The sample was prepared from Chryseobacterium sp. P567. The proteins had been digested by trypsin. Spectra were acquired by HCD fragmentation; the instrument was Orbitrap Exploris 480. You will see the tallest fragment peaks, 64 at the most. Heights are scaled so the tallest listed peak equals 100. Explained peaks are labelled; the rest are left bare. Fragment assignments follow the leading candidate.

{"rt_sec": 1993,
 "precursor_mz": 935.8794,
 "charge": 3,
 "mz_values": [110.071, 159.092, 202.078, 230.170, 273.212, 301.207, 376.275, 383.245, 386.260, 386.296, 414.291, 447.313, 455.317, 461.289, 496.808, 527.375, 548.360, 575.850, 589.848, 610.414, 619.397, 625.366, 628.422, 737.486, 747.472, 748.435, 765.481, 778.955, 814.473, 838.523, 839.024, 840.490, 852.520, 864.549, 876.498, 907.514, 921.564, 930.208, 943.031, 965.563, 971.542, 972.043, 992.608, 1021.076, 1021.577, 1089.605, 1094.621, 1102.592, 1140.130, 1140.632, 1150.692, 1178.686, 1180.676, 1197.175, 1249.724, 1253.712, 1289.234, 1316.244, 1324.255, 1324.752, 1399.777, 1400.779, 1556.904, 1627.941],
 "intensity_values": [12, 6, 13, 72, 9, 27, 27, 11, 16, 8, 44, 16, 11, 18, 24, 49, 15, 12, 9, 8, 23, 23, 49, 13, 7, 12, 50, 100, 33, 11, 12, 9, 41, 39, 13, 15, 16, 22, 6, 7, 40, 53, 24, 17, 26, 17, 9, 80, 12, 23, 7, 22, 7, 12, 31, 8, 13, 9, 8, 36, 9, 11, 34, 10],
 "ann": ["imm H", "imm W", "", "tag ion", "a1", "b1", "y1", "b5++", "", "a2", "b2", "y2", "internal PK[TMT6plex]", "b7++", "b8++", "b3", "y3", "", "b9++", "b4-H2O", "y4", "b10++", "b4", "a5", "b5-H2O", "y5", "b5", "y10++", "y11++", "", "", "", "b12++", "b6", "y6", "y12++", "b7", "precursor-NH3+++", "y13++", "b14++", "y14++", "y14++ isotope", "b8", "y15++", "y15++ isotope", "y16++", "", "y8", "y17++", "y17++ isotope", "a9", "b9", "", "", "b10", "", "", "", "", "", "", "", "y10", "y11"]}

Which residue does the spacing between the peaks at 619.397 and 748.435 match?
The residue mass of glutamate (E) is 129.043, which matches the gap of 129.038.

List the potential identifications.
* [TMT6plex]-ALLTHVGAWAPK[TMT6plex]PEQEATAK[TMT6plex] (near certain, 99%)

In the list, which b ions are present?
b1, b2, b3, b4, b5, b6, b7, b8, b9, b10, b12 and b14.